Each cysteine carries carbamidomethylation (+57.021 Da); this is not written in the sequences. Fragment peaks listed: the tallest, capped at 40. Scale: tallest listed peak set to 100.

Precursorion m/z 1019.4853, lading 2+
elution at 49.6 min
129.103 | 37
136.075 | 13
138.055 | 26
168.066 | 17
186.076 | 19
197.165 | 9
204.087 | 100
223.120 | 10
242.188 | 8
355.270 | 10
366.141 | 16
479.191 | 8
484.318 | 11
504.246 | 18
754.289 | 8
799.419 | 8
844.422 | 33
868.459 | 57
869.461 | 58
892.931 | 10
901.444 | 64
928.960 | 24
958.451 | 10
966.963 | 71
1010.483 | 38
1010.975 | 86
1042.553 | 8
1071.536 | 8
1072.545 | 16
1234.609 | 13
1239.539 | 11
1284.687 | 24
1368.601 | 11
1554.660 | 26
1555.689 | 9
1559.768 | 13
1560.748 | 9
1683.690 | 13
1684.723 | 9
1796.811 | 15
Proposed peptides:
* KLLEGEESRLESGMQNMS - 99%
Elemental formula: C82H140N24O32S2; Matched intensity: 51%; Cleavages seen: 11 of 17; Species: Homo sapiens; Measured neutral mass: 2036.956 Da; Order not shown by the fragments: K1-L2, G5-E6, S8-R9, L10-E11, S12-M14
Annotated peaks: 242.19 is b2+, 355.27 is b3+, 479.19 is y4+, 484.32 is b4+, 754.29 is y7+, 799.42 is b7+, 844.42 is b15++, 892.93 is b16-NH3++, 901.44 is b16++, 958.45 is b17-NH3++, 966.96 is b17++, 1010.48 is p-H2O++, 1010.98 is p-NH3++, 1042.55 is b9+, 1239.54 is y11+, 1284.69 is b11+, 1368.60 is y12+, 1554.66 is y14+, 1559.77 is b14+, 1683.69 is y15+, 1796.81 is y16+

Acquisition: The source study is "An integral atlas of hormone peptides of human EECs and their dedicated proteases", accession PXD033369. Source species: Homo sapiens. These peptides were analyzed without prior protease digestion. Instrument = Orbitrap Exploris 480.